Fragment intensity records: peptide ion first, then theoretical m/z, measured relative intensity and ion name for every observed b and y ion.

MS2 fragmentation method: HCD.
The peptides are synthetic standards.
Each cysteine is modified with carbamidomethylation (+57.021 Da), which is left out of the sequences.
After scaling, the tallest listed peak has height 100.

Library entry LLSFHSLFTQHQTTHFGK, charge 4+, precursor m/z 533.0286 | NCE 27
    147.113|3 = y1
    204.134|2 = y2
    227.175|14 = b2
    351.203|3 = y3
    478.241|3 = y8++
    556.946|29 = y14+++
    589.309|3 = y5
    605.969|11 = y15+++
    634.980|100 = y16+++
    666.328|9 = y11++
    672.674|65 = y17+++
    690.357|4 = y6
    722.870|3 = y12++
    766.386|20 = y13++
    770.899|3 = b13++
    818.416|3 = y7
    834.916|13 = y14++

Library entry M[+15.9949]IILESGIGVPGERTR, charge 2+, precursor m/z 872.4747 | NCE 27
    175.119|31 = y1
    261.127|17 = b2
    374.211|55 = b3
    432.268|36 = y3
    564.810|100 = y11++
    616.337|19 = b5
    629.331|16 = y12++
    685.873|18 = y13++
    715.385|57 = y6
    742.415|19 = y14++
    760.391|28 = b7
    814.453|16 = y7
    871.474|37 = y8
    930.496|17 = b9
    1029.565|17 = b10
    1128.612|22 = y11
    1370.739|22 = y13

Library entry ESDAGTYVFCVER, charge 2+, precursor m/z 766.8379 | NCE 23
    175.119|13 = y1
    217.082|5 = b2
    304.162|12 = y2
    332.109|18 = b3
    403.146|12 = b4
    403.230|9 = y3
    460.167|8 = b5
    561.215|15 = b6
    563.261|38 = y4
    565.769|4 = y9++
    658.801|5 = y11++
    702.317|6 = y12++
    710.329|100 = y5
    724.278|11 = b7
    809.397|62 = y6
    823.347|14 = b8
    970.415|6 = b9
    972.461|82 = y7
    1073.508|30 = y8
    1130.530|67 = y9
    1201.567|15 = y10
    1316.594|11 = y11

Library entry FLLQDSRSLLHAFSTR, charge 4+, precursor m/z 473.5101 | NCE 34
    175.119|12 = y1
    261.160|23 = b2
    276.167|4 = y2
    359.685|50 = y6++
    363.199|15 = y3
    416.227|2 = y7++
    425.570|20 = y11+++
    463.913|2 = y12+++
    506.599|21 = y13+++
    510.267|56 = y4
    516.285|2 = y9++
    539.291|1 = b14+++
    544.294|77 = y14+++
    581.304|100 = y5
    581.988|17 = y15+++
    637.852|39 = y11++
    695.365|47 = y12++
    718.363|27 = y6
    759.395|54 = y13++
    815.937|15 = y14++
    831.447|5 = y7
    944.531|1 = y8

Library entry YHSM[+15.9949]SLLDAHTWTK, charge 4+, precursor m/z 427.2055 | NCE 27
    147.113|17 = y1
    248.160|8 = y2
    268.102|2 = b4++
    301.130|20 = b2
    311.618|5 = b5++
    336.677|13 = y5++
    362.198|1 = y9+++
    372.195|33 = y6++
    388.162|9 = b3
    429.709|47 = y7++
    434.240|8 = y3
    486.251|100 = y8++
    535.197|8 = b4
    535.287|22 = y4
    542.793|6 = y9++
    586.309|5 = y10++
    622.229|34 = b5
    672.346|14 = y5
    735.313|5 = b6
    743.383|12 = y6
    858.410|18 = y7
    971.495|2 = y8

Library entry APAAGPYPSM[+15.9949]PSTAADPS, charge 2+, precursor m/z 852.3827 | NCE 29
    169.097|2 = b2
    203.103|100 = y2
    240.134|3 = b3
    311.171|3 = b4
    318.130|15 = y3
    368.193|3 = b5
    628.309|17 = b7
    745.336|4 = y8
    812.394|3 = b9
    959.429|26 = b10
    1056.482|1 = b11
    1076.456|3 = y11
    1244.562|3 = b13
    1315.599|3 = b14
    1386.636|4 = b15
    1501.663|15 = b16